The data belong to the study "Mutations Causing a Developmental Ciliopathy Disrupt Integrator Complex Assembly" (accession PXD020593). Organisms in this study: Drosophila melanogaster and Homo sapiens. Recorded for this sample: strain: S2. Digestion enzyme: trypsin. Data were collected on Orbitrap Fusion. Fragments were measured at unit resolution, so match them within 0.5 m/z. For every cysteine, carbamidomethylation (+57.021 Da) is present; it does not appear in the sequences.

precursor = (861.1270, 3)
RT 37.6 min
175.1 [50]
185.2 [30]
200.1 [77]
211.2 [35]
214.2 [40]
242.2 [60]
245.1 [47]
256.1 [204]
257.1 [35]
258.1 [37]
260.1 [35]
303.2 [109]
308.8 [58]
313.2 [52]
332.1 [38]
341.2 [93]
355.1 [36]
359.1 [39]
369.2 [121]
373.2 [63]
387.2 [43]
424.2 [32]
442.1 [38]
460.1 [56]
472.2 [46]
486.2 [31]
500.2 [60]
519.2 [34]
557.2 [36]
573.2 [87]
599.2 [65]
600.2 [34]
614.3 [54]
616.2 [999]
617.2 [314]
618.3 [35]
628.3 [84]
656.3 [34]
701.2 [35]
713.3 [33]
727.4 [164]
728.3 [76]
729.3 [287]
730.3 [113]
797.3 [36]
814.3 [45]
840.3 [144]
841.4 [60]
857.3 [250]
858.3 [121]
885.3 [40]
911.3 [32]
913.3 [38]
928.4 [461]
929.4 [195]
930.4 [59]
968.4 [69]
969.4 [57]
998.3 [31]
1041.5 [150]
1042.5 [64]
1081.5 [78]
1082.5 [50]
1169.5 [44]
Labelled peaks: 175.1 y1, 303.2 y2, 519.2 y4, 260.1 y4^2, 616.2 y5, 729.3 y6, 857.3 y7, 928.4 y8, 1041.5 y9, 1169.5 y10, 256.1 b3, 369.2 b4, 500.2 b5, 628.3 b6, 727.4 b7, 1081.5 b10, 599.2 y5-NH3, 911.3 y8-NH3, 341.2 a4, 472.2 a5, 840.3 b8 or y7-NH3, 600.2 y5-NH3 13C, 617.2 y5 13C, 728.3 b7 13C, 730.3 y6 13C, 858.3 y7 13C, 929.4 y8 13C, 1042.5 y9 13C, 1082.5 b10 13C
Sequence: AALIMQVLQLSDEQIAQLPSEQR
Assignment confidence: almost certain
Mods: none; Precursor error: +0.4 ppm; Share of listed intensity explained: 74%; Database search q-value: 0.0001; Order not fixed by the main ion series: A1-L3, L8-L10, S11-E13, S20-E21